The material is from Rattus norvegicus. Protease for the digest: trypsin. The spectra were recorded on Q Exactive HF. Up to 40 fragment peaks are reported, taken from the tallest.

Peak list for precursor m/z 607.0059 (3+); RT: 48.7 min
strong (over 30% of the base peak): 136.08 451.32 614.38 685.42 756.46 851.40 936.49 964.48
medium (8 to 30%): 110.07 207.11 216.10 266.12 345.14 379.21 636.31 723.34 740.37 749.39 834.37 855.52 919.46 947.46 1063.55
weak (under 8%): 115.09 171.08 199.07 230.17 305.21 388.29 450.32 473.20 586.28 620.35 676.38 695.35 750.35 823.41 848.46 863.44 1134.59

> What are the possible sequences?
1) TNEQIHQLVAAYK(+304.21) (prob. 99%)

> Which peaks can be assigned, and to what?
y1	451.32
y2	614.38
b7	851.40
Y immonium	136.08
y4	756.46
b8	964.48
y3	685.42
a8	936.49
b2	216.10
H immonium	110.07
b7-17	834.37
b6	723.34
QIH internal	379.21
b8-17	947.46
HQ internal	266.12
b9	1063.55
y5	855.52
b3	345.14
intact tag	305.21
b10	1134.59
a7	823.41
b4	473.20
b2-17	199.07
a6	695.35
b5	586.28